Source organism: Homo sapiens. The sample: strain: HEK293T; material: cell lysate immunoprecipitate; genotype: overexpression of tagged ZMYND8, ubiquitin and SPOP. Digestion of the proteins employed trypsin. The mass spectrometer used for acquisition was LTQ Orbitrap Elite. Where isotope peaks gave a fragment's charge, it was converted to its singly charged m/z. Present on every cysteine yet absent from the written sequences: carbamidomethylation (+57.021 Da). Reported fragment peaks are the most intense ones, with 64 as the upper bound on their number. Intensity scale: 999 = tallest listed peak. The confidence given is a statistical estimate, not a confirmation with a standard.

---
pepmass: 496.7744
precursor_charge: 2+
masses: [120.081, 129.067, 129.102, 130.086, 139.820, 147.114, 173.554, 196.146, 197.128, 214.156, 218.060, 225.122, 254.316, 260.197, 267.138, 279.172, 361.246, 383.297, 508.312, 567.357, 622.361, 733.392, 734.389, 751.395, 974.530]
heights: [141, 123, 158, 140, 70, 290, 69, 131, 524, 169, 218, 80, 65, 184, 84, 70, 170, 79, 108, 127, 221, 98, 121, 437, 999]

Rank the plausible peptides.
- QLENFTLK [99%]

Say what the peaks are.
immonium F (120.081), y1-H2O (129.102), y1-NH3 (130.086), y1 (147.114), a2 (214.156), b2-NH3 (225.122), y2 (260.197), y3 (361.246), y4 (508.312), y5 (622.361), y6-H2O (733.392), y6 (751.395)